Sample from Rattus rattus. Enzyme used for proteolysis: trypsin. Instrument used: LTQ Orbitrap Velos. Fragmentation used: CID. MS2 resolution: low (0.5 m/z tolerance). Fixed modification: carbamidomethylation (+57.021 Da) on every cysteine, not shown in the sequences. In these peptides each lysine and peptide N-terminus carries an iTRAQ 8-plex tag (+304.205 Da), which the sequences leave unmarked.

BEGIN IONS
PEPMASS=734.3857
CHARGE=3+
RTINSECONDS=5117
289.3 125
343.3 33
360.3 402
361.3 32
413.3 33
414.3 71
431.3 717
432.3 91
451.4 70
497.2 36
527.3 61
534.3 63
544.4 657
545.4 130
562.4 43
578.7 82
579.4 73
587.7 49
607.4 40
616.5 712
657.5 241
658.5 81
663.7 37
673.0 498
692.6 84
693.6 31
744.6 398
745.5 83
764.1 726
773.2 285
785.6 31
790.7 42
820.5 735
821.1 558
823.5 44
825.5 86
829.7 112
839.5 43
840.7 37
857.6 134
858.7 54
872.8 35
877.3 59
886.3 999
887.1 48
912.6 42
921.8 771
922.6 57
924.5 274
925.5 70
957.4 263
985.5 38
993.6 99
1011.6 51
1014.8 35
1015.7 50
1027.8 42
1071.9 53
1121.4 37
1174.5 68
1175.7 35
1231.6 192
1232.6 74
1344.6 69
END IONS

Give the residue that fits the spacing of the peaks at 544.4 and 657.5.
For a gap of 113.1, the match is leucine or isoleucine (L/I), with residue mass 113.1.

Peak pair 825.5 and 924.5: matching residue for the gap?
The gap equals 99.0 and corresponds to valine (V), which has a residue mass of 99.1.

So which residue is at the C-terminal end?
Arginine, written R.

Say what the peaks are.
289.3 [y2], 360.3 [y3], 431.3 [y4], 544.4 [y5], 657.5 [y6], 744.6 [y7], 857.6 [y8], 1027.8 [y10], 825.5 [b4], 924.5 [b5], 1011.6 [b6], 1174.5 [b7], 1231.6 [b8], 616.5 [b8(2+)], 1344.6 [b9], 673.0 [b9(2+)], 773.2 [b11(2+)], 829.7 [b12(2+)], 886.3 [b13(2+)], 921.8 [b14(2+)], 957.4 [b15(2+)], 343.3 [y3-NH3], 414.3 [y4-NH3], 993.6 [b6-H2O], 607.4 [b8-H2O(2+)], 764.1 [b11-H2O(2+)], 820.5 [b12-H2O(2+)], 912.6 [b14-H2O(2+)], 361.3 [y3 isotope], 432.3 [y4 isotope], 545.4 [y5 isotope], 658.5 [y6 isotope], 745.5 [y7 isotope], 858.7 [y8 isotope], 925.5 [b5 isotope], 1175.7 [b7 isotope], 1232.6 [b8 isotope]

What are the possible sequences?
DM[+15.9949]EEVSYGLLSLLAANR
ID confidence: 0.99

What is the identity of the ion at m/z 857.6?
The ion y8 accounts for m/z 857.6: the last 8 residues (LSLLAANR), charge 1+.

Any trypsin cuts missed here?
Missed cleavages: none.

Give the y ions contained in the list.
y2, y3, y4, y5, y6, y7, y8 and y10.

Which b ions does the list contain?
b4, b5, b6, b7, b8, b9, b11, b12, b13, b14 and b15.